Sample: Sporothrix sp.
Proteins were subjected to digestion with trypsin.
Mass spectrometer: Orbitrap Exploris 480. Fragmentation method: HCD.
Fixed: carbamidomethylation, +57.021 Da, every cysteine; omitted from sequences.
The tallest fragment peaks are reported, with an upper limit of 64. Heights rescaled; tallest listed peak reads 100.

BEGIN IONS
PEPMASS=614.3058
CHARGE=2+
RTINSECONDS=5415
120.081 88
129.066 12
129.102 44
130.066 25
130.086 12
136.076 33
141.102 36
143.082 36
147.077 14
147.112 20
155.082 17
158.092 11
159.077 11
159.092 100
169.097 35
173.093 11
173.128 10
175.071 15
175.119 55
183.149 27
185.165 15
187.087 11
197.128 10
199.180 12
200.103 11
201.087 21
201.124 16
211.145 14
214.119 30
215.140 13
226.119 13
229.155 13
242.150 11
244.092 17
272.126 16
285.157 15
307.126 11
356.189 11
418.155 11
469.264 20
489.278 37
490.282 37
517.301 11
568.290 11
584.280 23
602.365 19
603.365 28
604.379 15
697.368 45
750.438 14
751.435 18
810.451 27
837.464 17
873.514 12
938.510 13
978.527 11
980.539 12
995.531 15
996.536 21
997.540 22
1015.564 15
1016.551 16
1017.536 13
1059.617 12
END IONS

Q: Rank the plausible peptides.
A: SSDQIIDFFR (almost certain, 99%)

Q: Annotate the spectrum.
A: 120.081 [immonium F]; 175.119 [y1]; 697.368 [y5]; 810.451 [y6]; 584.280 [y4]; 175.071 [b2]; 147.077 [a2]; 938.510 [y7]; 158.092 [y1-NH3]; 418.155 [b4]

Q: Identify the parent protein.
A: Autophagy-related protein 9 (ATG9, A0ABP0CTZ6, Sporothrix eucalyptigena), residues 726 to 735; the same sequence is also encoded elsewhere (other genes: 1).

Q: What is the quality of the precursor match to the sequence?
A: The theoretical m/z is 614.3039, which gives an error of +3.2 ppm.